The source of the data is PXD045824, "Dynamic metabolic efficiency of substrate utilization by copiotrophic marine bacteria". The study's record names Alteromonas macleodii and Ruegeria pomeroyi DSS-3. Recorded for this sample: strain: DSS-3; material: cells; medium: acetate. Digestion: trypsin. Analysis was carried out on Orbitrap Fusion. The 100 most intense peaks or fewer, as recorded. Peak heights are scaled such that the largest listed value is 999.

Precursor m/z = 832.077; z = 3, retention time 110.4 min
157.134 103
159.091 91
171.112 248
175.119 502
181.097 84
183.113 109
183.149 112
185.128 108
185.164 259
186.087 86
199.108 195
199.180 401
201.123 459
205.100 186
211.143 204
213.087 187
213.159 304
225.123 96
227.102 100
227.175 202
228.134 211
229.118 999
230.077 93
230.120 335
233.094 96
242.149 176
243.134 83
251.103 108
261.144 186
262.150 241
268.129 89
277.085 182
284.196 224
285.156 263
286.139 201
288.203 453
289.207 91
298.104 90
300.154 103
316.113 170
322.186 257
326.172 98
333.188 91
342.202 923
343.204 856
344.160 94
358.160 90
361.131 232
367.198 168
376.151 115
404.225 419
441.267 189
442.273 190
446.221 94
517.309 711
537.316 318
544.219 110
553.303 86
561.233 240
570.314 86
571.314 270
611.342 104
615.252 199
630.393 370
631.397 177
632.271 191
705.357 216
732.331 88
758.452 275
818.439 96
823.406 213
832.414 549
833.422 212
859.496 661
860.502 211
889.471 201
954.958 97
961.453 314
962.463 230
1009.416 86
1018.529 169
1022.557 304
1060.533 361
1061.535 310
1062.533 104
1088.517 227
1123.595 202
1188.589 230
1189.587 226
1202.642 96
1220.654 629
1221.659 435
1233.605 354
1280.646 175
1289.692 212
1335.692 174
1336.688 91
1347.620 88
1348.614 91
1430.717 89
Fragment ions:
| m/z | ion |
|---|---|
| 175.119 | y1 |
| 205.100 | a2 |
| 233.094 | b2 |
| 262.150 | y2 |
| 285.156 | int(NVA) |
| 298.104 | int(EAD-18) |
| 300.154 | int(AVE) |
| 316.113 | int(EAD) |
| 333.188 | y3 |
| 358.160 | int(EVE) |
| 404.225 | y4 |
| 517.309 | y5 |
| 553.303 | y10-18(2+) |
| 561.233 | b5 |
| 615.252 | b6-17 |
| 630.393 | y6 |
| 631.397 | y6+i |
| 632.271 | b6 |
| 758.452 | y7 |
| 859.496 | y8 |
| 860.502 | y8+i |
| 1022.557 | y9 |
| 1123.595 | y10 |
| 1188.589 | y22-17(2+) |
| 1202.642 | y11-18 |
| 1220.654 | y11 |
| 1221.659 | y11+i |
| 1335.692 | y12 |
| 1336.688 | y12+i |
Call: TMDNVAVEVEADPTYTQIIAASR 99%
Chemical formula: C106H172N28O39S
Explained intensity: 33%
Backbone bonds with an ion: 15 of 22
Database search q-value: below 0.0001
Source protein: Pyruvate kinase (pyk, Q5LMG3)
Position in protein: 324-346
Residues whose order the peaks leave open: T1-M2, D3-V5, V7-A11